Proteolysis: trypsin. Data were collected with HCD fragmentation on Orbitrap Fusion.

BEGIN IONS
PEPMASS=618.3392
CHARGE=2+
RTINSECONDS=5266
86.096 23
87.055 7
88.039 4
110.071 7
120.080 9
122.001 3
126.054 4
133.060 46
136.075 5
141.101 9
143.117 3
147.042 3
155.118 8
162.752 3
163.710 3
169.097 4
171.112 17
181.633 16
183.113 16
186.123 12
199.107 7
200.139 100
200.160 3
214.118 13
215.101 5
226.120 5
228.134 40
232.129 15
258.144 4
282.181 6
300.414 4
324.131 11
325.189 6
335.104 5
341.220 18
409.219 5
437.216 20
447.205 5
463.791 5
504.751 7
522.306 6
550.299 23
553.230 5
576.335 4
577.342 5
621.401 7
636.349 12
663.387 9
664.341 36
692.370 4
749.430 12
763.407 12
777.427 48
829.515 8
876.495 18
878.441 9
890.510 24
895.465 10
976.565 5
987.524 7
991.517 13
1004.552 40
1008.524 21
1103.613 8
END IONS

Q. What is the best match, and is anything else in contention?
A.
* NLLADHILNVN, 0.99

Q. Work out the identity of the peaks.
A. a2 at 200.139 | b7 at 777.427 | y1 at 133.060 | b2 at 228.134 | b9 at 1004.552 | b6 at 664.341 | b8 at 890.510 | imm. L/I at 86.096 | int LADH at 437.216 | b3 at 341.220 | y2 at 232.129 | y9-NH3 at 991.517 | y2-H2O at 214.118 | a6 at 636.349 | a7 at 749.430 | int ADH at 324.131 | y8 at 895.465 | y8-NH3 at 878.441 | b10 at 1103.613 | b9-NH3 at 987.524 | imm. H at 110.071 | a1 at 87.055 | y2-NH3 at 215.101 | y6-NH3 at 692.370 | imm. D at 88.039

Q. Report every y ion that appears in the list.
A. y1, y2 and y8.

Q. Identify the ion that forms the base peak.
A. Ion: a2. m/z: 200.139. Corresponds to the first 2 residues (NL), charge 1+, minus CO.